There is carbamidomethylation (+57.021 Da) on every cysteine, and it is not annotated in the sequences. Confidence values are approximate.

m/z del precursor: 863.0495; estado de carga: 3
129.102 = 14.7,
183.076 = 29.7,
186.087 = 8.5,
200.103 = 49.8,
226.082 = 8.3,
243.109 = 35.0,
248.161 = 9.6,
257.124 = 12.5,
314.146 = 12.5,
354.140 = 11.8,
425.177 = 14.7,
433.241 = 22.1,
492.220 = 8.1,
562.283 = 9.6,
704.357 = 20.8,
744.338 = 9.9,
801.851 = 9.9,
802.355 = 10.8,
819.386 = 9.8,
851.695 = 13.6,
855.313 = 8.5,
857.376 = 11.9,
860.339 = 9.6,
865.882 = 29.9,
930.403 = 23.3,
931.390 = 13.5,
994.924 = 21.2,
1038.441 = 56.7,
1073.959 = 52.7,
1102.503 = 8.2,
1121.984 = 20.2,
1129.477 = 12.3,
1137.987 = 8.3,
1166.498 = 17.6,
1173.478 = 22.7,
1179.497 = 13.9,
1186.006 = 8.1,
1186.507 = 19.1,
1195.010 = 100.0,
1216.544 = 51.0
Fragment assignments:
- y2 +TK, 248.161
- y4 +GQ, 433.241
- y5 +E, 562.283
- y7 +AA, 704.357
- y8 +D, 819.386
- y11 +PGE, 1102.503
- y13 +GG, 1216.544
- b2 +AQ, 200.103
- b3 +G, 257.124
- b4 +G, 314.146
- y1-H2O, 129.102
- y8-NH3, 802.355
- y25-NH3^2, 1186.006
- b2-NH3, 183.076
- b5-NH3, 425.177
- parent-NH3^3, 857.376
- int QGG, 243.109
- y25-NH3^2 13C, 1186.507
Proposed sequence: AQGGQASEEGADRNGGPGEDAAEGQTK, probability 0.90
Modifications: none | Calculated mass: 2586.1178 Da | Precursor error: +3.4 ppm | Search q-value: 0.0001 | Source protein: Cell growth-regulating nucleolar protein (Lyar, Q08288) | Protein positions: 247-273 | Protein's organism: Mus musculus | Measured neutral mass: 2586.127 Da | Order not shown by the fragments: A1-Q2, Q5-N14, P17-E19, G24-Q25, T26-K27

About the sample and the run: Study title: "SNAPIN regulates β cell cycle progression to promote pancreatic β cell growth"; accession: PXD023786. Sampled organism(s): Mus musculus. Conditions of this sample: strain: Min6; material: pancreatic beta cell line cells; treatment: anti-Flag pull-down; extract: Flag immunoprecipitation eluate. The peptides come from proteins digested with trypsin. Acquisition: HCD on Orbitrap Fusion Lumos.